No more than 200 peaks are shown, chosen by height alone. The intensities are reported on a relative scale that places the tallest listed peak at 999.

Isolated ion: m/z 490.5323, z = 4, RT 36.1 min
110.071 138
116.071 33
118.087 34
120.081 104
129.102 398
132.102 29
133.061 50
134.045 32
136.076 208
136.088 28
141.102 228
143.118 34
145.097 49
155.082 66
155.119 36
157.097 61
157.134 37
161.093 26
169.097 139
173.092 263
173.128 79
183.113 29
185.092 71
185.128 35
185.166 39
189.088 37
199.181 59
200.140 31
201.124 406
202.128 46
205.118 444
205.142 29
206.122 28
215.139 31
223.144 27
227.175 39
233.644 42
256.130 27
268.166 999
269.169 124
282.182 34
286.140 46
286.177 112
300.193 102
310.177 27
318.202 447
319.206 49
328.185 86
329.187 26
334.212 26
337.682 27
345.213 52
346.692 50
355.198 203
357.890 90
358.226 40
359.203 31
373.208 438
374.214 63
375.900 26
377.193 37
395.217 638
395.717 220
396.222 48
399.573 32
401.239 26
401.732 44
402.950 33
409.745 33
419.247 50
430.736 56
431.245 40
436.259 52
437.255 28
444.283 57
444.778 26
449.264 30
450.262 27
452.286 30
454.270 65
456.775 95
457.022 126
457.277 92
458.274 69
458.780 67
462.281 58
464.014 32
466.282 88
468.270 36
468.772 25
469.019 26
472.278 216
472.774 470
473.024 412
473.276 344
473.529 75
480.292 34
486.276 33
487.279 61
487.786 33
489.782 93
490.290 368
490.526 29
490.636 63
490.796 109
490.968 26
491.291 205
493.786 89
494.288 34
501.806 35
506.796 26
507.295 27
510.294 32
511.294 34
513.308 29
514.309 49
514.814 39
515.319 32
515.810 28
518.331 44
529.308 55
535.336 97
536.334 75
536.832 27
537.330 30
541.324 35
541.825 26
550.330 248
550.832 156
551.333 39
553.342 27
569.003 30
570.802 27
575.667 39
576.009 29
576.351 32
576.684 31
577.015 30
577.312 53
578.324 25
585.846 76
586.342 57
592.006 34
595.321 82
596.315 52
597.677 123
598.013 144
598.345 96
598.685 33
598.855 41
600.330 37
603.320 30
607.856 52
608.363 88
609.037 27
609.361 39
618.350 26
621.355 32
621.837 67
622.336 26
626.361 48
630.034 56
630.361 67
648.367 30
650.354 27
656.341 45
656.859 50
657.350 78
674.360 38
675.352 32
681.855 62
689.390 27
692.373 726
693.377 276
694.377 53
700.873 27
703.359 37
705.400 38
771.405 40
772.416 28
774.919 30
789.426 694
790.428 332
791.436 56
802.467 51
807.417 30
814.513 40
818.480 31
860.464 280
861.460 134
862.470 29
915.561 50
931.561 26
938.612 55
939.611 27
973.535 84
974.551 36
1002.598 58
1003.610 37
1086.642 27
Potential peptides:
1. APSTM(+15.99)KIKIIAPPERKY - very strong
Modified residues: oxidation on M5; Calculated monoisotopic mass: 1958.1023 Da; Mass error: -1.1 ppm; Bonds covered: 12 of 16; Precursor neutral mass: 1958.100 Da
Fragment annotation:
310.177	y2
466.282	y3
233.644	y3^2
595.321	y4
692.373	y5
346.692	y5^2
789.426	y6
395.217	y6^2
860.464	y7
430.736	y7^2
973.535	y8
487.279	y8^2
1086.642	y9
607.856	y10^2
597.677	y15^3
630.034	y16^3
472.774	y16^4
169.097	b2
256.130	b3
437.255	b8^2
493.786	b9^2
550.330	b10^2
585.846	b11^2
577.312	y4-H2O
674.360	y5-H2O
675.352	y5-NH3
337.682	y5-H2O^2
771.405	y6-H2O
598.855	y10-H2O^2
541.324	b10-H2O^2
141.102	a2
486.276	p-NH3^4
282.182	int(IAP)
286.140	int(PST)
136.076	imm. Y
395.717	y6^2 M+1
396.222	y6^2 M+2
473.024	y16^4 M+1
473.276	y16^4 M+2
473.529	y16^4 M+3
494.288	b9^2 M+1
541.825	b10-H2O^2 M+1
550.832	b10^2 M+1
551.333	b10^2 M+2
598.013	y15^3 M+1
598.345	y15^3 M+2
598.685	y15^3 M+3
693.377	y5 M+1
694.377	y5 M+2
772.416	y6-H2O M+1
790.428	y6 M+1
791.436	y6 M+2
861.460	y7 M+1
862.470	y7 M+2

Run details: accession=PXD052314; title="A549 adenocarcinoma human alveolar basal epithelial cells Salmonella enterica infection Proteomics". Organisms in this study: Escherichia coli and Homo sapiens. Data were acquired on peptides that had not been treated with a protease. Run on Orbitrap Exploris 480, fragmented with HCD.